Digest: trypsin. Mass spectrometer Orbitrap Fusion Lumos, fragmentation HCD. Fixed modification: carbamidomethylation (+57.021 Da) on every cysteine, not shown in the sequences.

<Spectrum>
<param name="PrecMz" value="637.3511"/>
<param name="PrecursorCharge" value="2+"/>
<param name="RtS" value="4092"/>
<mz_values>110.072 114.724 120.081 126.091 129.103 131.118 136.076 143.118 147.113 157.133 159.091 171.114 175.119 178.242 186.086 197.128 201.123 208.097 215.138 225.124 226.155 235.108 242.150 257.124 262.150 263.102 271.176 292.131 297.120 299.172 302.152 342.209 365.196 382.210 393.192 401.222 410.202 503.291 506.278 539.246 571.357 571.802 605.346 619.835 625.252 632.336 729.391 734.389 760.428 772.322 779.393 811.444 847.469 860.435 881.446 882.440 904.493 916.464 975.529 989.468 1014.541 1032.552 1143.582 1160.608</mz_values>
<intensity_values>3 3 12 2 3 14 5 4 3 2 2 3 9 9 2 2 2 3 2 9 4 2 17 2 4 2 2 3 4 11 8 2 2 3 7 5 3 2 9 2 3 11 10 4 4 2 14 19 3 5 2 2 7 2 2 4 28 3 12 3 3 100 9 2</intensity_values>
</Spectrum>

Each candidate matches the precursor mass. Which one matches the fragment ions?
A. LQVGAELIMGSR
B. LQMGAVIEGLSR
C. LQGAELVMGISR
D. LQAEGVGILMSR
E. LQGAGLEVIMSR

Pick E, LQGAGLEVIMSR. How many b and y ions does each candidate match? 5 for A, 5 for B, 8 for C, 7 for D and 13 for E.

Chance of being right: 0.99
Identified fragments: 143.118 [GL-CO internal], 171.114 [GL internal], 175.119 [y1], 186.086 [QG internal], 225.124 [b2-NH3], 242.150 [b2], 257.124 [QGA internal], 262.150 [y2], 271.176 [a3], 299.172 [b3], 393.192 [y3], 410.202 [b5-NH3], 506.278 [y4], 571.802 [y11-H2O++], 605.346 [y5], 734.389 [y6], 847.469 [y7], 904.493 [y8], 975.529 [y9], 1014.541 [y10-H2O], 1032.552 [y10], 1143.582 [y11-NH3], 1160.608 [y11]